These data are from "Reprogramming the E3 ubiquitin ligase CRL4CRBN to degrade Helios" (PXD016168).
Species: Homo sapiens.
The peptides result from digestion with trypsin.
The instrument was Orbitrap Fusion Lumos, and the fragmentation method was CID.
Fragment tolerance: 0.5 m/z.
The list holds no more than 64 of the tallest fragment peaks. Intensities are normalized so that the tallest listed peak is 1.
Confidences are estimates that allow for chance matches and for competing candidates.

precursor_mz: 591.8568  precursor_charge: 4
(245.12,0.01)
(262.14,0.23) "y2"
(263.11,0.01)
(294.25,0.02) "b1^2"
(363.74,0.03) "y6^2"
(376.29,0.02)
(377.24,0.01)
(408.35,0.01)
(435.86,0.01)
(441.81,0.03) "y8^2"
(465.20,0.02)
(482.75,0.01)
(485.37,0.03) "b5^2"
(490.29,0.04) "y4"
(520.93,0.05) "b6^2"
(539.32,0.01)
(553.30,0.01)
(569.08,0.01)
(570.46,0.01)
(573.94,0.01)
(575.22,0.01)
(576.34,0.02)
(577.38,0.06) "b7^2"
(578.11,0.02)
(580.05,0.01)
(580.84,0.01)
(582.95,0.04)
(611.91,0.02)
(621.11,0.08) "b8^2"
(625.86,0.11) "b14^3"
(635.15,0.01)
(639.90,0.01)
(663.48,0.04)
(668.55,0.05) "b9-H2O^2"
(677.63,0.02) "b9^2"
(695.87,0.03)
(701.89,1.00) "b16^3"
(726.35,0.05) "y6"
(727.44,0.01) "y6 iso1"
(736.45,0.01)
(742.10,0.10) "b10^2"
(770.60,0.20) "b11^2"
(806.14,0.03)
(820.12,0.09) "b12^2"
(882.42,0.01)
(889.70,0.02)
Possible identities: {"[TMT6plex]-K[TMT6plex]PVSVAISLEGVHVIDSR": "confident, 99%"}
Modifications: a TMT 6/10/11-plex tag on the N-terminus and a TMT 6/10/11-plex tag on K1
Mass error: +1.6 ppm
Share of listed intensity explained: 82%
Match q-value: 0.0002
From protein: FERM domain-containing protein 8 (FRMD8, Q9BZ67)
Location: 290-307
Observed mass: 2363.398 Da
Residues whose order the peaks leave open: P2-V5, H13-V14, I15-D16, S17-R18